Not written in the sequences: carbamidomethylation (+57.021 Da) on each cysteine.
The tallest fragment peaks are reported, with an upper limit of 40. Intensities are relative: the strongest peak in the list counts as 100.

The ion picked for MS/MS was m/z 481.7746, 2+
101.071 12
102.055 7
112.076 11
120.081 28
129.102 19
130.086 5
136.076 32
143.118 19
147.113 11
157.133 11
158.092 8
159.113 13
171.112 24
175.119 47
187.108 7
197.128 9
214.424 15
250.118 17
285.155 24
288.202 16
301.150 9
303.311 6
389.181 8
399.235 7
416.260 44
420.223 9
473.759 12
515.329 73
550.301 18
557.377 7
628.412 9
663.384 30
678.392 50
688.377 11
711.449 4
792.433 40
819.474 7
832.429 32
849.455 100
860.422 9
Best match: LGNYVQIR - 0.99
PTMs: none | Theoretical neutral mass: 961.5345 Da | Precursor mass error: +0.1 ppm | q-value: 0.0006 | Stretches of unproven order: none
Assigned peaks:
m/z 101.071: immonium Q
m/z 136.076: immonium Y
m/z 143.118: a2
m/z 158.092: y1-NH3
m/z 171.112: b2
m/z 175.119: y1
m/z 285.155: b3
m/z 288.202: y2
m/z 399.235: y3-NH3
m/z 416.260: y3
m/z 515.329: y4
m/z 678.392: y5
m/z 792.433: y6
m/z 832.429: y7-NH3
m/z 849.455: y7

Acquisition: Peptides were produced with trypsin as the protease. The experiment used Q Exactive HF as its mass spectrometer.